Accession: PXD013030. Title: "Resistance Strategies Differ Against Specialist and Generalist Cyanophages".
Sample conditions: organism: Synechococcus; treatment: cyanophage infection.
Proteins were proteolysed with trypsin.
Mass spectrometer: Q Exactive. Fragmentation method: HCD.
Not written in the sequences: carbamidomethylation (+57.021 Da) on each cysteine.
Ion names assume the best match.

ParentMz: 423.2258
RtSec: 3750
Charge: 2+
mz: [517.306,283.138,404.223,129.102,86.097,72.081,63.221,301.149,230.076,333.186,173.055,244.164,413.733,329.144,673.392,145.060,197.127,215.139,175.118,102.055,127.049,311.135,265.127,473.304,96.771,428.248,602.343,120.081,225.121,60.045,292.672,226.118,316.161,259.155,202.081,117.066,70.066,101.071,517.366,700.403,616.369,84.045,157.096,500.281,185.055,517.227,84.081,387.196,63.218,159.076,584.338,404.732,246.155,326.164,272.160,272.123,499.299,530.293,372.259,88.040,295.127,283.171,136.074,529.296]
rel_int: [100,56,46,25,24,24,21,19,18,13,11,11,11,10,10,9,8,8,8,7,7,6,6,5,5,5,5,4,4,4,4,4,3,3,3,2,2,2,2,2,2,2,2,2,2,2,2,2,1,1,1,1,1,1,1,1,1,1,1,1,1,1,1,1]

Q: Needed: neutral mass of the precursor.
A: Result 844.437 Da; calc: (m/z − 1.00728) × 2.

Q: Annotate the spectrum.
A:
60.045: immonium S
72.081: immonium V
86.097: immonium L/I
88.040: immonium D
129.102: internal-GV-CO
145.060: a2
157.096: internal-GV
159.076: internal-AS
173.055: b2
175.118: y1
202.081: a3
230.076: b3
246.155: y2
259.155: y5++
272.123: internal-DGV
272.160: internal-IAS
301.149: a4
311.135: b4-H2O
316.161: y3-NH3
329.144: b4
333.186: y3
387.196: y4-NH3
404.223: y4
499.299: y5-H2O
500.281: y5-NH3
517.306: y5
616.369: y6
673.392: y7

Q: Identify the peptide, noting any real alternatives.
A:
1) GDGVIASAR (confident, 99%)

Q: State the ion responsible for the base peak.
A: The peak at m/z 517.306 comes from y5, that is, the last 5 residues (IASAR), charge 1+.

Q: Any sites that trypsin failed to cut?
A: No site was missed.